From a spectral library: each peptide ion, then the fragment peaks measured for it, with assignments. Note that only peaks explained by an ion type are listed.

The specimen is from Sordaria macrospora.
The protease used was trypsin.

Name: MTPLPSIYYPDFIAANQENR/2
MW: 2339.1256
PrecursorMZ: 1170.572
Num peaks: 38
183.149 14 int PL-CO
185.092 4 int PS
205.101 2 a2
211.144 10 int PL
215.085 4 b2-H2O
233.095 4 b2
280.165 12 int LPS-H2O
289.161 2 y2
298.176 10 int LPS
312.138 14 b3-H2O
312.192 3 int TPL
327.134 1 int YY
330.147 6 b3
415.238 6 a4
443.231 8 b4
461.238 8 int PSIY
508.312 2 int PLPSI
546.257 1 y4
624.302 8 int PSIYY
660.306 4 y5
722.382 2 b7-H2O
731.347 5 y6
740.401 2 b7
802.380 13 y7
885.450 2 b8-H2O
1048.507 1 b9-H2O
1062.531 19 y9
1177.547 4 y10
1257.586 2 y11-NH3
1274.611 100 y11
1437.672 38 y12
1600.735 38 y13
1713.809 2 y14
1800.849 2 y15
1880.851 5 y16-NH3
1897.903 60 y16
2010.963 2 y17
2108.028 2 y18
Estimated probability: 99%

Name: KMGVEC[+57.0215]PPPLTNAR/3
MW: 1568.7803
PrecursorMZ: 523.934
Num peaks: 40
129.102 9 int GV-CO
133.043 10 Imm-C(cam)
157.097 1 int GV
167.118 2 int PP-CO
175.119 4 y1
183.149 2 int PL-CO
195.113 2 int PP
197.128 4 int LT-H2O
211.144 1 int PL
215.139 10 int LT
260.144 2 b2
290.080 5 int EC[+57.0215]
336.195 2 y6²⁺
343.172 1 y3-NH3
353.158 2 b6²⁺
360.197 2 y3
384.721 9 y7²⁺
401.683 1 b7²⁺
416.232 5 b4
417.182 2 int MGVE
433.247 6 y8²⁺
444.224 1 y4-NH3
446.168 4 int GVEC[+57.0215]
461.246 15 y4
497.275 1 int PLTNA
527.263 2 b5-H2O
545.275 11 b5
574.331 15 y5
653.375 4 y6-H2O
654.355 3 y6-NH3
671.383 100 y6
677.311 3 a6
687.292 4 b6-H2O
688.281 2 b6-NH3
705.305 66 b6
750.429 2 y7-H2O
751.411 4 y7-NH3
768.436 47 y7
802.355 6 b7
865.492 11 y8
Estimated probability: 99%

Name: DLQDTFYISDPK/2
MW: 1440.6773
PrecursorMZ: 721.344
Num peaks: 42
120.081 31 Imm-F
129.102 11 y1-H2O
130.086 2 y1-NH3
136.076 8 Imm-Y
147.113 8 y1
189.088 2 int DT-CO
199.071 1 int DT-H2O
201.123 80 a2
213.087 2 int DP
216.098 1 int QD-CO
217.081 7 int DT
221.130 1 int TF-CO
226.155 10 y2-H2O
229.118 22 b2
242.150 4 int LQ
244.093 12 int QD
244.165 100 y2
249.123 1 int TF
249.159 1 int YI-CO
277.155 2 int YI
283.144 4 int FY-CO
311.139 2 int FY
316.150 1 int ISD
327.130 6 int QDT-H2O
339.166 3 b3-H2O
345.141 2 int QDT
357.177 7 b3
359.192 5 y3
364.151 5 int DTF
412.185 6 int TFY
446.224 21 y4
472.202 2 b4
479.212 2 int YISD
527.211 9 int DTFY
559.307 19 y5
573.249 3 b5
869.440 19 y7
970.490 25 y8
1067.501 2 y9-H2O
1085.519 39 y9
1195.571 2 y10-H2O
1196.539 9 y10-NH3
Estimated probability: 99%

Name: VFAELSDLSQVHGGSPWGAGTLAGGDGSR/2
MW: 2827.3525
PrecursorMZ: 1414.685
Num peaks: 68
247.144 5 b2
314.171 2 int AEL
318.181 3 b3
319.173 56 y3
348.155 4 int FAE
434.199 3 y4
447.223 7 b4
461.240 4 int FAEL
491.224 5 y5
532.312 3 a5
548.242 22 y6
560.310 6 b5
619.278 18 y7
629.326 4 b6-H2O
647.338 2 b6
732.363 10 y8
744.355 6 b7-H2O
762.366 14 b7
833.411 5 y9
857.446 4 b8-H2O
875.452 12 b8
890.434 25 y10
944.473 6 b9-H2O
961.472 13 y11
1018.492 34 y12
1072.532 6 b10-H2O
1090.546 6 b10
1189.612 17 b11
1204.574 4 y13
1284.605 4 y14-NH3
1301.625 73 y14
1308.663 4 b12-H2O
1326.669 38 b12
1383.701 7 b13
1384.692 9 b13 13C
1388.660 16 y15
1406.180 54 precursor-NH3²⁺
1440.714 12 b14
1445.673 27 y16
1484.670 3 y17-H2O
1485.683 3 y17-NH3
1502.693 92 y17
1509.744 7 b15-H2O
1510.729 7 b15-NH3
1527.750 32 b15
1621.764 3 y18-H2O
1622.746 7 y18-NH3
1639.758 100 y18
1721.798 3 y19-NH3
1738.836 13 y19
1810.877 10 b17
1849.863 5 b18-H2O
1866.893 12 y20
1935.907 2 y21-H2O
1938.937 9 b19
1953.913 33 y21
1995.971 3 b20
2048.990 6 y22-H2O
2066.998 52 y22
2097.015 4 b21
2182.040 7 y23
2192.062 2 b22-H2O
2210.083 9 b22
2269.045 10 y24
2281.122 10 b23
2338.161 3 b24
2492.184 3 b26-H2O
2510.191 28 b26
Estimated probability: 99%